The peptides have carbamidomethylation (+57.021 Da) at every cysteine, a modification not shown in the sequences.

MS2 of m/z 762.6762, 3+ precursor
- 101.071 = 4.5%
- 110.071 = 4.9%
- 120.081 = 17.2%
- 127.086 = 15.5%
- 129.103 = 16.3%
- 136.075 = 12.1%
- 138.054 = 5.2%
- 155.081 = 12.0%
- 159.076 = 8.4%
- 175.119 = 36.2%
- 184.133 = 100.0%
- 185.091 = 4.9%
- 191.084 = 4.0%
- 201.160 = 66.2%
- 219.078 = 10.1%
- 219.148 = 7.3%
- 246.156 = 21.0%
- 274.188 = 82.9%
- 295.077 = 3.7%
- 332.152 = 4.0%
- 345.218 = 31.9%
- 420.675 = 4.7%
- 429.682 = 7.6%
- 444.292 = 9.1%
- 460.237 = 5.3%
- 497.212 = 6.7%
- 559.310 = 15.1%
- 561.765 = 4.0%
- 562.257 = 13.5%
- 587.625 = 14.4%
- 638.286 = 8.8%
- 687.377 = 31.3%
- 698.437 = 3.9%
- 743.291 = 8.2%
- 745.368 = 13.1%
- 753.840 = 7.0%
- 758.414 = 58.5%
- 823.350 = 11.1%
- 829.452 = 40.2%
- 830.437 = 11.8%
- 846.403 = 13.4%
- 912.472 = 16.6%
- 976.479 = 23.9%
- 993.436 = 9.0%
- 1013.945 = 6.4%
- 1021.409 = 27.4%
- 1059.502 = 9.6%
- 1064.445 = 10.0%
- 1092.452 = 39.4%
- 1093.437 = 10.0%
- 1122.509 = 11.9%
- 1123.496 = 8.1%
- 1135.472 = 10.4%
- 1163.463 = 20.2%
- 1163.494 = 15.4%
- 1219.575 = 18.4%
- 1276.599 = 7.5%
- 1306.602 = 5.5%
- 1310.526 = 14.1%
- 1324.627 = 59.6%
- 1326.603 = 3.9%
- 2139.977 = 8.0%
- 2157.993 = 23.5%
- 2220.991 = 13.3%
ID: ADRDESSPYAAM[Oxidation]M[Oxidation]AAQDVVAR (firm)
Chemical formula: C92H148N28O36S2 | Share of listed intensity explained: 37% | Backbone bonds with an ion: 13 of 20 | Protein match: Small ribosomal subunit protein uS11 (RPS14, P19800) | Location: 57-77 | Species: Trypanosoma brucei | Order taken from the database: A1-P8
Peak labels: imm. Q = 101.071 | imm. Y = 136.075 | a2 = 159.076 | y1 = 175.119 | y2 = 246.156 | y3 = 345.218 | b8-H2O^2+ = 420.675 | b8^2+ = 429.682 | y4 = 444.292 | y5 = 559.310 | y10^2+ = 562.257 | y6 = 687.377 | b7-H2O = 743.291 | y7 = 758.414 | y8 = 829.452 | y9 = 976.479 | b9 = 1021.409 | b10 = 1092.452 | b11 = 1163.494 | b12 = 1310.526

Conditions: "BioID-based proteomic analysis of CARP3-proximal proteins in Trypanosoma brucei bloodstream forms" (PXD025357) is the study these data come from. Sample organism: Trypanosoma brucei. BioID streptavidin enrichment; short SDS-PAGE single band, reduction, alkylation, in-gel trypsin digest; nanoLC C18 108 min gradient on Q Exactive, positive mode, top-12 data-dependent HCD. Sample details: material: cells; time: bloodstream form. The proteins were cleaved with trypsin. The experiment used Q Exactive as its mass spectrometer. Fragment m/z values are singly charged equivalents where a charge could be assigned, and as recorded otherwise.